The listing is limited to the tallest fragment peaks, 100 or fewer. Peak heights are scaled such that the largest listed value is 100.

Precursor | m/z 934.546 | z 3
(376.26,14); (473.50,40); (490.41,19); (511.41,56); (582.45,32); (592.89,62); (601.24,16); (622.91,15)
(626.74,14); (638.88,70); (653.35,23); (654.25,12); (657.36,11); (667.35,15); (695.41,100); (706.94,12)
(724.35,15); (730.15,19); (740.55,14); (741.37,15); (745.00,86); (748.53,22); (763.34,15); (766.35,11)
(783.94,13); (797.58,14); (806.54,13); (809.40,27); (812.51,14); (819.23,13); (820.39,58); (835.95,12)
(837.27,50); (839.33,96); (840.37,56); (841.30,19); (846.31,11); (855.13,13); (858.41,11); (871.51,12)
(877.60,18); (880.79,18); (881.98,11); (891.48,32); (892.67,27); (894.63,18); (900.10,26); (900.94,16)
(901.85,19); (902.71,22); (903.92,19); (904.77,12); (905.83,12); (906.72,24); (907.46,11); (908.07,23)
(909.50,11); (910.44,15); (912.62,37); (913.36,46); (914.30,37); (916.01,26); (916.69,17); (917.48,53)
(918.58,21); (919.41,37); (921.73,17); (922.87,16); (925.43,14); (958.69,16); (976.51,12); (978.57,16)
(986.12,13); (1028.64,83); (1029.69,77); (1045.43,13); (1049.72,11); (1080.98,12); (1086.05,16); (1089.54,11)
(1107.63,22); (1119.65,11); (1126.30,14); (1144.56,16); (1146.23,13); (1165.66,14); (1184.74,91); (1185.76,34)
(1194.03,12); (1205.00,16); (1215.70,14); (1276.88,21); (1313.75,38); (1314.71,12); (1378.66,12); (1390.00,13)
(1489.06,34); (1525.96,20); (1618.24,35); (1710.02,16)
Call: [+229.1629]-APIPQK[+42.0106]QEILVEPEPLFGAPK[+229.1629], confident, 99%
Mods: a TMT 6/10/11-plex tag on the N-terminus, acetylation on K6 and a TMT 6/10/11-plex tag on K21
Theoretical neutral mass: 2800.6144 Da
Backbone bonds with an ion: 12 of 20
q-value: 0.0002
From protein: UBX domain-containing protein 7 (UBXN7, O94888)
Position in protein: 79-99
Observed mass: 2800.616 Da
Assignments:
ion	m/z
y1	376.26
y2	473.50
b3	511.41
b8 2+	582.45
y9 2+	592.89
b9 2+	638.88
y10 2+	657.36
b10 2+	695.41
y11 2+	706.94
b11 2+	745.00
y5	748.53
y13 2+	820.39
b13 2+	858.41
b6	906.72
y7	958.69
y18 2+	1146.23
y9	1184.74
y9 iso1	1185.76
b20-H2O 2+	1205.00
b9	1276.88
y10	1313.75
y10 iso1	1314.71
b10	1390.00
b11	1489.06
y12	1525.96
b12	1618.24

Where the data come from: Material from Homo sapiens was analysed. Experimental condition: material: cells; health: high grade serous ovarian cancer; extract: acetyl-lysine peptide enrichment (acetylome); multiplexed conditions: cell line pairs (platinum-sensitive and resistant), carboplatin 8 h, 24 h or vehicle, plus bridge channel. Digestion: trypsin. Run on Orbitrap Fusion, fragmented with CID. MS2 resolution: low (0.5 m/z tolerance).